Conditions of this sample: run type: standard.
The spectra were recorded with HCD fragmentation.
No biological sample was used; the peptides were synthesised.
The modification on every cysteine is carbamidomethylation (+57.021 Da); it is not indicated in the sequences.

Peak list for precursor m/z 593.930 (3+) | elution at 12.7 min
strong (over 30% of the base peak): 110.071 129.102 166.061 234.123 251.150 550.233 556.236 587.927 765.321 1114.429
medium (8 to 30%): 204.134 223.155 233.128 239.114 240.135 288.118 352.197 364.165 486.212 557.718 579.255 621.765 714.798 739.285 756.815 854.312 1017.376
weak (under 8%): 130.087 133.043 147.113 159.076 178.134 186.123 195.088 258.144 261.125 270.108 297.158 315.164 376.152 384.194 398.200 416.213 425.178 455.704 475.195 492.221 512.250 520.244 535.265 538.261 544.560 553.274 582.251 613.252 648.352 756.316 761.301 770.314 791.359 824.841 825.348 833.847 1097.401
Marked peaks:
y1 147.113
y2 204.134
y3 364.165
y4 492.221
y5 579.255
y6 739.285
y7 854.312
y8 1017.376
y9 1114.429
y9^2+ 557.718
y10^2+ 621.765
y12^2+ 714.798
y13^2+ 765.321
y14^2+ 833.847
y14^3+ 556.236
b2 251.150
b3 352.197
b5 538.261
y1-H2O 129.102
y1-NH3 130.087
y2-H2O 186.123
y4-NH3 475.195
y9-NH3 1097.401
y10-NH3^2+ 613.252
y13-H2O^2+ 756.316
y13-NH3^2+ 756.815
y14-H2O^2+ 824.841
b6-H2O 648.352
b9-H2O^2+ 512.250
a2 223.155
p-H2O^3+ 587.927
int TG 159.076
int PY-CO 233.128
int HT 239.114
int EK-H2O 240.135
int EK 258.144
int PY 261.125
int TGE-H2O 270.108
int TGE 288.118
int GEK-H2O 297.158
int GEK 315.164
int PYD 376.152
int TGEK 416.213
int HTGE 425.178
immonium H 110.071
immonium C(cam) 133.043
y14-H2O^2+ isotope 825.348
Putative peptide: IHTGEKPYDCSQCGK
Estimated probability: 0.99
Mods: only the fixed ones; Intensity explained: 78%; Cleavages seen: 13 of 14; Observed mass: 1778.768 Da